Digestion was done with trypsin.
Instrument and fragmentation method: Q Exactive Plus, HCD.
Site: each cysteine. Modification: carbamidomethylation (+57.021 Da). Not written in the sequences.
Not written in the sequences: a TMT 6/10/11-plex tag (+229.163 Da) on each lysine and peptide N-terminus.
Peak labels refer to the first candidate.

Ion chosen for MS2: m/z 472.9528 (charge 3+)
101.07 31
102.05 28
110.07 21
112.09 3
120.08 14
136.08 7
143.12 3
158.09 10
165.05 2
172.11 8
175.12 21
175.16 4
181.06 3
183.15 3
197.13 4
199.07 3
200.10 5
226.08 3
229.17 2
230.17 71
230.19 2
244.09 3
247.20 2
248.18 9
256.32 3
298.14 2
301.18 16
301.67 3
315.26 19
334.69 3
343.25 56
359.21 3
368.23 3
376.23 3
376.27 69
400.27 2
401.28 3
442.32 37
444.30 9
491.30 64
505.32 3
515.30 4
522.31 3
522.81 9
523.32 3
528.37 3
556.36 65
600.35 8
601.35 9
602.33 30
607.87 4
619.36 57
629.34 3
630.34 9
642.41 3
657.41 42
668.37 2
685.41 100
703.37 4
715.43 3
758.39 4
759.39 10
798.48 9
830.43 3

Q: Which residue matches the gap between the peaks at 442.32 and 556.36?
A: The interval measures 114.04 and matches asparagine (N), residue mass 114.04.

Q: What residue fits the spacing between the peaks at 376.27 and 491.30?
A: The peaks are 115.03 apart, matching aspartate (D) with residue mass 115.03.

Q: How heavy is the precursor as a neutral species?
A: 1415.837 Da, calculated as (m/z − 1.00728) × 3.

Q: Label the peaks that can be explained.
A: 685.41 -> b4, 230.17 -> cleaved tag, 376.27 -> y1, 556.36 -> b3, 491.30 -> y2, 619.36 -> y3, 343.25 -> b1, 657.41 -> a4, 442.32 -> b2, 101.07 -> immonium Q, 602.33 -> y3-NH3, 102.05 -> immonium E, 315.26 -> a1, 301.18 -> y3-H2O 2+, 798.48 -> b5, 601.35 -> y3-H2O, 226.08 -> int NE-H2O, 528.37 -> a3, 244.09 -> int NE, 301.67 -> y3-NH3 2+, 668.37 -> b4-NH3

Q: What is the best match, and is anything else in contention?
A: IVNELQDK
Estimated probability: 99%

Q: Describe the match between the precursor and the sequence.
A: Theoretical m/z = 472.9536, thus error = -1.7 ppm.

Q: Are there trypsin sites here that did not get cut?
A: No site was missed.

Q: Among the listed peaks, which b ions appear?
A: b1, b2, b3, b4 and b5.